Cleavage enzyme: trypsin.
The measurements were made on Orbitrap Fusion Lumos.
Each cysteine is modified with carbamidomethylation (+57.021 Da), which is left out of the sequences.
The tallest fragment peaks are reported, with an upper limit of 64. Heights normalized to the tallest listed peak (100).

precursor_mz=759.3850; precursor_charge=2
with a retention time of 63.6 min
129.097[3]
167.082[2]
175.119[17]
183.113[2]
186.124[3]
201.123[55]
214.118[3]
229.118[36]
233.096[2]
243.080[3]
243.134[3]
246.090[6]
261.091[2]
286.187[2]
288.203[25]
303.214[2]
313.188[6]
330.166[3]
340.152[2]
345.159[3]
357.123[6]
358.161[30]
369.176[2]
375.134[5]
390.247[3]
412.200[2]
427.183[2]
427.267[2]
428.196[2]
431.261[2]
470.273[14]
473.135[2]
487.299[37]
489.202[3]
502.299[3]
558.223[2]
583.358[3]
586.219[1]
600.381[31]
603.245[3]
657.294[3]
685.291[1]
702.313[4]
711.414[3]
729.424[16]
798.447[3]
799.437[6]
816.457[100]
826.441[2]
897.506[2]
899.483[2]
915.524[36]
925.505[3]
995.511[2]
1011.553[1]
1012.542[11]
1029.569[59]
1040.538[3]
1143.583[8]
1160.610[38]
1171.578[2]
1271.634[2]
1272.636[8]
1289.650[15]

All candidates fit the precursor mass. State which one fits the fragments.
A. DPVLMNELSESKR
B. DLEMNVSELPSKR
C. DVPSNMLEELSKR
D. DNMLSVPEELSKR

B, i.e. DLEMNVSELPSKR.

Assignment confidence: 0.99
Identified fragments: 175.12 y1, 186.12 int. NV-CO, 201.12 a2, 214.12 int. NV, 229.12 b2, 233.10 int. EM-CO, 243.08 int. EM-H2O, 243.13 int. LE, 246.09 int. MN, 261.09 int. EM, 286.19 y2-NH3, 303.21 y2, 313.19 int. PSK, 330.17 a3, 340.15 b3-H2O, 345.16 int. MNV, 357.12 int. EMN-H2O, 358.16 b3, 375.13 int. EMN, 390.25 y3, 470.27 y4-NH3, 487.30 y4, 489.20 b4, 583.36 y5-NH3, 586.22 b5-NH3, 600.38 y5, 603.25 b5, 685.29 b6-NH3, 702.31 b6, 711.41 y6-H2O, 729.42 y6, 798.45 y7-H2O, 799.44 y7-NH3, 816.46 y7, 915.52 y8, 1011.55 y9-H2O, 1012.54 y9-NH3, 1029.57 y9, 1143.58 y10-NH3, 1160.61 y10, 1271.63 y11-H2O, 1272.64 y11-NH3, 1289.65 y11